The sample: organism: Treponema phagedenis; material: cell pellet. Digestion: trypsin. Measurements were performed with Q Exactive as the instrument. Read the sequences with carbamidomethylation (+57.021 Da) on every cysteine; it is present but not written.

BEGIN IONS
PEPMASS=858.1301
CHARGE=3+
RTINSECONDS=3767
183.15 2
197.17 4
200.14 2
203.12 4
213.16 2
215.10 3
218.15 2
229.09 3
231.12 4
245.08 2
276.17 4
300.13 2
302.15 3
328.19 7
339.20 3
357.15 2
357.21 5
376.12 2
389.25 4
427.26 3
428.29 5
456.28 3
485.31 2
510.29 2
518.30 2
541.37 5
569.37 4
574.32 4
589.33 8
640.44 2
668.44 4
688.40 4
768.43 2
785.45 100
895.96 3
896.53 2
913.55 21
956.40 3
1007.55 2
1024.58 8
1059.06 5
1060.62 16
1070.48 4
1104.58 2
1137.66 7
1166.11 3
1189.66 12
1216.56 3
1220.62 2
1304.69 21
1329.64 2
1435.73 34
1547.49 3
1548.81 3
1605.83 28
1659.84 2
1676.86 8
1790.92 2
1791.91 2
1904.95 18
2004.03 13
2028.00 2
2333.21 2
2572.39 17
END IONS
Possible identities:
  KIDVLVNNAGIMDEFKPVAEITR - near certain
Monoisotopic mass: 2571.3731 Da
Matched intensity: 90%
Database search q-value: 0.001
Precursor neutral mass: 2571.368 Da
Peak annotations: [(276.17, "y2"), (389.25, "y3"), (518.30, "y4"), (589.33, "y5"), (688.40, "y6"), (785.45, "y7"), (913.55, "y8"), (1060.62, "y9"), (1189.66, "y10"), (1304.69, "y11"), (1435.73, "y12"), (1548.81, "y13"), (1605.83, "y14"), (1676.86, "y15"), (1790.92, "y16"), (895.96, "y16(2+)"), (1904.95, "y17"), (2004.03, "y18"), (1059.06, "y19(2+)"), (1166.11, "y21(2+)"), (357.21, "b3"), (456.28, "b4"), (569.37, "b5"), (668.44, "b6"), (1024.58, "b10"), (1137.66, "b11"), (1659.84, "b15"), (768.43, "y7-17"), (339.20, "b3-18"), (1007.55, "b10-17"), (428.29, "a4"), (541.37, "a5"), (640.44, "a6"), (2572.39, "p"), (213.16, "VL internal"), (215.10, "DV internal"), (229.09, "NN internal"), (245.08, "DE internal"), (300.13, "NNA internal"), (302.15, "GIM internal"), (328.19, "IDV internal"), (357.15, "NNAG internal"), (376.12, "MDE internal"), (427.26, "DVLV internal"), (510.29, "PVAEI internal"), (1791.91, "y16+i")]